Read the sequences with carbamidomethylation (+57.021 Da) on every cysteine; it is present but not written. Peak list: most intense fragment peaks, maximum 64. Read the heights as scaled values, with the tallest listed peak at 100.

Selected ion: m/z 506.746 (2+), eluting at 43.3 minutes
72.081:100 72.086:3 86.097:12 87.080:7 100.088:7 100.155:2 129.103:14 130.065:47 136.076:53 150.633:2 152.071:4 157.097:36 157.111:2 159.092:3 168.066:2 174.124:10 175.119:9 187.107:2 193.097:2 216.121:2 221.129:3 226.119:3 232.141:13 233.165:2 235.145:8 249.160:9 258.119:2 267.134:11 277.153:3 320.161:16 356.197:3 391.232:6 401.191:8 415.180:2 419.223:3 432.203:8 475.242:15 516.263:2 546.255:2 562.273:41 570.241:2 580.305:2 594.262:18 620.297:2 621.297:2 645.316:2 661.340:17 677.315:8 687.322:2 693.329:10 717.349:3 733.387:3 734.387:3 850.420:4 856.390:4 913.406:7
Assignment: no peptide assigned

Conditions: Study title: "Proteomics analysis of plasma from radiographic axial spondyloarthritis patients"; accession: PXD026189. The sample was sourced from Homo sapiens. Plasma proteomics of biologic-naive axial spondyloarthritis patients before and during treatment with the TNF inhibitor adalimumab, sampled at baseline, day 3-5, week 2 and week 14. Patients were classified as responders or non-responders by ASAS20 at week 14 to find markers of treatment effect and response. Plasma depleted of six abundant proteins (Hu6 affinity cartridge), short SDS-PAGE migration, single band excised, trypsin digestion, label-free LC-MS/MS on Q Exactive HF. Sample conditions: material: depleted plasma; time: baseline; treatment: none (pre-treatment); clinical group: axial spondyloarthritis, responder. The digestion used trypsin. The instrument in this experiment was Q Exactive HF.